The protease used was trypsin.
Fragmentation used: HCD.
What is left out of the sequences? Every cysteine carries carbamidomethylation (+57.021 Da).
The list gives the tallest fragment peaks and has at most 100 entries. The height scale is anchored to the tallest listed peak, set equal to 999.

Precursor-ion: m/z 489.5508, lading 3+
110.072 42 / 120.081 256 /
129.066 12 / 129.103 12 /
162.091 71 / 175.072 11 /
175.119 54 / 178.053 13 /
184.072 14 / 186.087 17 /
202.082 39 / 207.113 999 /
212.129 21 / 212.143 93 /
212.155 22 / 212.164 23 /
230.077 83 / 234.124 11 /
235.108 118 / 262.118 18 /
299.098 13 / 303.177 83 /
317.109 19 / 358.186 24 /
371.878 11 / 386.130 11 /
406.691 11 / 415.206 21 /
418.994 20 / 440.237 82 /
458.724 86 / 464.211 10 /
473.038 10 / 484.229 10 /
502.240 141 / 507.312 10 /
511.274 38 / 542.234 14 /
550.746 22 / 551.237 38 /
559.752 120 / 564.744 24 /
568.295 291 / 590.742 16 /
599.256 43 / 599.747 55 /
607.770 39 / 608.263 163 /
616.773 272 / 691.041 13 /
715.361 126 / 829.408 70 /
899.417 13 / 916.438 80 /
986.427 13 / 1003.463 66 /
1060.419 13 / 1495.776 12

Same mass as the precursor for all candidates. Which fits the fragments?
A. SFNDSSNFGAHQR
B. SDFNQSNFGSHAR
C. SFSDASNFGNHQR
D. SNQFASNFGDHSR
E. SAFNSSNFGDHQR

A; SFNDSSNFGAHQR. b and y ions that find a matching peak: 16 for A, 3 for B, 5 for C, 2 for D and 3 for E.

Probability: 0.99
Marked peaks: imm. H at 110.07, imm. F at 120.08, GA internal at 129.07, SS internal at 175.07, y1 at 175.12, SN-H2O internal at 184.07, SN internal at 202.08, a2 at 207.11, ND internal at 230.08, FN-CO internal at 234.12, b2 at 235.11, FN internal at 262.12, NDS-H2O internal at 299.10, y2 at 303.18, NDS internal at 317.11, y6 2+ at 358.19, y7-NH3 2+ at 406.69, y7 2+ at 415.21, y3 at 440.24, y8 2+ at 458.72, y9 2+ at 502.24, y4 at 511.27, y10-H2O 2+ at 550.75, y10-NH3 2+ at 551.24, y10 2+ at 559.75, y5 at 568.30, y11-H2O 2+ at 607.77, y11-NH3 2+ at 608.26, y11 2+ at 616.77, y6 at 715.36, y7 at 829.41, y8-NH3 at 899.42, y8 at 916.44, y9 at 1003.46